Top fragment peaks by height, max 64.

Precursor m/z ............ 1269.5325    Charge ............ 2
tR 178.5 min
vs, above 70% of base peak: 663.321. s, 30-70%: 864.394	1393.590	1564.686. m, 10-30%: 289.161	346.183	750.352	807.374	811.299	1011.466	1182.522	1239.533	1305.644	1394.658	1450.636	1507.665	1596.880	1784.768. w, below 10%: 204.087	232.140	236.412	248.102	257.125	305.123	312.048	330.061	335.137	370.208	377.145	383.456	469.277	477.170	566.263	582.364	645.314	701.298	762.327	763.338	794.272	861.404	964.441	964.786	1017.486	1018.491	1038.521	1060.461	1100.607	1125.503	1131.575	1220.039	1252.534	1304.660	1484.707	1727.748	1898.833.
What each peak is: y2 at 232.140; y3 at 289.161; y4 at 346.183; y6 at 566.263; y7 at 663.321; y8 at 750.352; y9 at 807.374; y10 at 864.394; y11 at 1011.466; y12 at 1125.503; y13 at 1182.522; y14 at 1239.533; y17 at 1450.636; y18 at 1507.665; y19 at 1564.686; y20 at 1727.748; y21 at 1784.768; y22 at 1898.833; b2 at 248.102; b3 at 305.123; b5 at 477.170; b8 at 811.299; b8-NH3 at 794.272; int(FGDG) at 377.145
Interpretation: (carb)-GFGDGYNGYGGGPGGGNFGGSPGYGGGR
Match confidence: very high
Modifications: carbamylation on the N-terminus | Formula: C109H144N34O38 | Mass error: +4.9 ppm | Explained intensity: 70% | Source protein: Heterogeneous nuclear ribonucleoproteins A2/B1 (HNRNPA2B1, P22626) | Protein positions: 239-266 | Taxon: Homo sapiens | Measured neutral mass: 2537.050 Da | Order not fixed by the main ion series: G1-F2, D4-G5, G12-G14, G23-Y24, G27-R28

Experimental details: The sample derives from Homo sapiens. Experimental condition: material: cell lysate tryptic digest; method: 1D RP UHPLC-MS/MS, 360 min gradient. Digestion protease: trypsin. The peptide ions were fragmented by HCD.